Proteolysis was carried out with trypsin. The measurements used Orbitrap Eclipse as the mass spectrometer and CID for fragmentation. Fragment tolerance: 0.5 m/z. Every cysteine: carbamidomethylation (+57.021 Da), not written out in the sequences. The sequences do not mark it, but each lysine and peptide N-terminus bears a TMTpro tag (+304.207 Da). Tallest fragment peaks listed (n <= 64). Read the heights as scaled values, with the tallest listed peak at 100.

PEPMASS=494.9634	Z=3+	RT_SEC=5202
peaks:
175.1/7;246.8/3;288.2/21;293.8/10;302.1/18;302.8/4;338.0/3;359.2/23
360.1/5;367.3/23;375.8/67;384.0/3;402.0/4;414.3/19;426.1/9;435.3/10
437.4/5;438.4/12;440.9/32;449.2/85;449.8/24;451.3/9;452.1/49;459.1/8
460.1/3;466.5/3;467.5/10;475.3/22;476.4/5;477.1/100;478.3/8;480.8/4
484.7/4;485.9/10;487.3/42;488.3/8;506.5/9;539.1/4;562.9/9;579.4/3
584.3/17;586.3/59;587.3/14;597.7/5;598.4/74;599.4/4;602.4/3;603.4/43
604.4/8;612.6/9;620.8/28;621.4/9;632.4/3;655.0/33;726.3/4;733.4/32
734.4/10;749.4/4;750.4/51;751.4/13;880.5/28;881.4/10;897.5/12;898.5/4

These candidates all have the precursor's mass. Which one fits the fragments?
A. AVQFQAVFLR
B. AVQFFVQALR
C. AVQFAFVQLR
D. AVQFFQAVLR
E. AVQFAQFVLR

Candidate B: AVQFFVQALR. b and y ions matched to peaks: 12 for A, 15 for B, 10 for C, 13 for D and 10 for E.

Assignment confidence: firm, 99%
What each peak is:
y1 175.1
y2 288.2
y5(2+) 293.8
y3 359.2
y3 M+1 360.1
y6(2+) 367.3
y7(2+) 440.9
b5(2+) 449.2
b2 475.3
b2 M+1 476.4
y4 487.3
y4 M+1 488.3
b7(2+) 562.9
y5 586.3
y5 M+1 587.3
b8(2+) 598.4
b3 603.4
b3 M+1 604.4
b9(2+) 655.0
y6 733.4
y6 M+1 734.4
b4 750.4
b4 M+1 751.4
y7 880.5
y7 M+1 881.4
b5 897.5
b5 M+1 898.5